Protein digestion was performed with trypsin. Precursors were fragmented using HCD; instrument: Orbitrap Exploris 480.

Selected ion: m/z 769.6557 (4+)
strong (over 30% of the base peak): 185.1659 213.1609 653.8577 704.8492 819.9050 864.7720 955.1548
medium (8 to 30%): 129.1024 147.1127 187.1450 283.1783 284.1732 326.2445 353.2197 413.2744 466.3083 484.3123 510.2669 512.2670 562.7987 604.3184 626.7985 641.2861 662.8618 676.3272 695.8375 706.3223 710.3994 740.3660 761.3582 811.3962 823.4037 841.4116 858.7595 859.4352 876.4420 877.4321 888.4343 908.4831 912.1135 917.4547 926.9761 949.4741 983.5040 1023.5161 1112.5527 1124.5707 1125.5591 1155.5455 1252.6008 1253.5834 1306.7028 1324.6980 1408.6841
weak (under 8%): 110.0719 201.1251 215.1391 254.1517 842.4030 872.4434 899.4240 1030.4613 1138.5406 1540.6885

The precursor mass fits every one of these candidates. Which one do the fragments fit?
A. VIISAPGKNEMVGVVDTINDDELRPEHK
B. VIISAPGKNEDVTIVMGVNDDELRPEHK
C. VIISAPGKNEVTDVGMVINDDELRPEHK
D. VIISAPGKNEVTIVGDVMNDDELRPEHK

Option B, VIISAPGKNEDVTIVMGVNDDELRPEHK. Counting the matched b and y ions gives 18 for A, 27 for B, 21 for C and 18 for D.

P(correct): 99%
Assignments:
110.0719	immonium H
129.1024	y1-H2O
147.1127	y1
185.1659	a2
187.1450	int TI-CO
201.1251	int IS
213.1609	b2
215.1391	int TI
283.1783	int PGK
284.1732	y2
326.2445	b3
413.2744	b4
466.3083	b5-H2O
484.3123	b5
510.2669	y4
512.2670	y8²⁺
562.7987	b11²⁺
626.7985	y10²⁺
641.2861	int PGKNED
653.8577	b13-H2O²⁺
662.8618	b13²⁺
676.3272	y11²⁺
695.8375	y12-H2O²⁺
704.8492	y12²⁺
710.3994	b14-H2O²⁺
761.3582	y13-H2O²⁺
811.3962	y14-NH3²⁺
819.9050	y14²⁺
864.7720	y23³⁺
876.4420	y15²⁺
888.4343	y24³⁺
908.4831	y7
917.4547	y25³⁺
926.9761	y16²⁺
955.1548	y26³⁺
1023.5161	y8
1138.5406	y9
1155.5455	y20²⁺
1252.6008	y10
1306.7028	b13-H2O
1324.6980	b13
1408.6841	y12